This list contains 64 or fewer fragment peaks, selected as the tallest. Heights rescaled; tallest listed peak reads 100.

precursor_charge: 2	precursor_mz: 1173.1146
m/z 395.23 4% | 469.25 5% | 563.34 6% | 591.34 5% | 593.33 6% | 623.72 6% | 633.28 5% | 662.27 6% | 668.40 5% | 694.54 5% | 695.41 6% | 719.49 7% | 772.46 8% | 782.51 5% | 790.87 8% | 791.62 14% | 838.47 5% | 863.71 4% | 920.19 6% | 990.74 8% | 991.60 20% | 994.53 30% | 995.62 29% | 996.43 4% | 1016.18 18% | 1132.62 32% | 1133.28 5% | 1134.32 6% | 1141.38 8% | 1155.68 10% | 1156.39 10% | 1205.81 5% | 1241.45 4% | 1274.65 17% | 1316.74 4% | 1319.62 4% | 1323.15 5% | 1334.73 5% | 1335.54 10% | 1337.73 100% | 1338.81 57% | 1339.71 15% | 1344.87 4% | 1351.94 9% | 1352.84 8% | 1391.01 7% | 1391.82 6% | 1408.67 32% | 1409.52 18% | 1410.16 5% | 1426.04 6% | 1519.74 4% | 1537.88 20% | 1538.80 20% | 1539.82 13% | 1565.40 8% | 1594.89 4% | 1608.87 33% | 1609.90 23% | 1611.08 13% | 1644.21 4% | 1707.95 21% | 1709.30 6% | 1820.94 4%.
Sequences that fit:
#1 QSVPLLVAEAPFVGTGM[Oxidation]EGVTAR, very likely
Theoretical neutral mass: 2344.2097 Da | Precursor mass error: +2.1 ppm | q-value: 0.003 | Observed mass: 2344.215 Da
Interpreted peaks: 994.53 y10 | 1337.73 y13 | 1408.67 y14 | 1537.88 y15 | 1608.87 y16 | 1707.95 y17 | 1820.94 y18 | 1016.18 y20(2+) | 1351.94 b13 | 1319.62 y13-18 | 1519.74 y15-18 | 395.23 b4-17 | 719.49 b7-18 | 791.62 b8-17 | 990.74 b10-18 | 991.60 b10-17 | 1334.73 b13-17 | 1338.81 y13 iso1 | 1352.84 b13 iso1 | 1409.52 y14 iso1 | 1538.80 y15 iso1 | 1609.90 y16 iso1

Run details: The sample was taken from Granulicella sp. Conditions of this sample: strain: WH15; genome: CP042596; material: cells (cytosolic protein extract); time: day 4 of growth; medium: PSYL5 medium. Enzymatic digestion was performed using trypsin. Fragmentation: CID; instrument: LTQ Orbitrap Velos. MS2 resolution: low (0.5 m/z tolerance).